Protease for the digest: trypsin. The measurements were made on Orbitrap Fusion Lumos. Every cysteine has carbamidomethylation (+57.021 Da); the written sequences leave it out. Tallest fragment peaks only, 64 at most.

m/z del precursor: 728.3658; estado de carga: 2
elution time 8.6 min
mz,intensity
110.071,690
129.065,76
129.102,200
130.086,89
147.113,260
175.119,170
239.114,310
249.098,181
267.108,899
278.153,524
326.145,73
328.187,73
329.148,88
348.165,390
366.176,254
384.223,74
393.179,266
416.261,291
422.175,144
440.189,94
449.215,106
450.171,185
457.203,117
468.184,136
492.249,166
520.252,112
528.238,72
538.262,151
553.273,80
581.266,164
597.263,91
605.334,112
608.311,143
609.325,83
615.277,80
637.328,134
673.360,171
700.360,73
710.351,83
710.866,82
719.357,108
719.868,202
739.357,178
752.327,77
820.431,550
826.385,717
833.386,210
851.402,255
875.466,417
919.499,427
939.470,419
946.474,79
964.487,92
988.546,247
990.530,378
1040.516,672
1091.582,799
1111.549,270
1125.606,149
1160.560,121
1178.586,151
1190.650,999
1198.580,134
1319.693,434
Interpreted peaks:
mz,ion
147.113,y1+ +K
278.153,y2+ +M
393.179,y3+ +D
492.249,y4+ +V
605.334,y5+ +L
875.466,y8+ +GNV
988.546,y9+ +L
1125.606,y10+ +H
468.184,b4+
581.266,b5+ +L
752.327,b7+ +GN
851.402,b8+ +V
964.487,b9+ +L
1178.586,b11+ +VD
129.102,y1-H2O+
130.086,y1-NH3+
450.171,b4-H2O+
833.386,b8-H2O+
946.474,b9-H2O+
1160.560,b11-H2O+
440.189,a4+
553.273,a5+
719.357,precursor-H2O++
328.187,int LVD
384.223,int LGNV
110.071,imm. H
Proposed peptide: ENSHLGNVLVDMK, 0.99
Modified residues: none | Matched intensity: 32% | Cleavages seen: 9 of 12 | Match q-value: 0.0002
Probable second peptide in the scan: HEVTAVFAADAVAR/2 at m/z 728.88, with y1+ 175.119, b2+ 267.108, b3+ 366.176, y4+ 416.261, b5+ 538.262, b6+ 637.328, y7+ 673.360, y8+ 820.431, y9+ 919.499, y10+ 990.530, y11+ 1091.582, y12+ 1190.650, y13+ 1319.693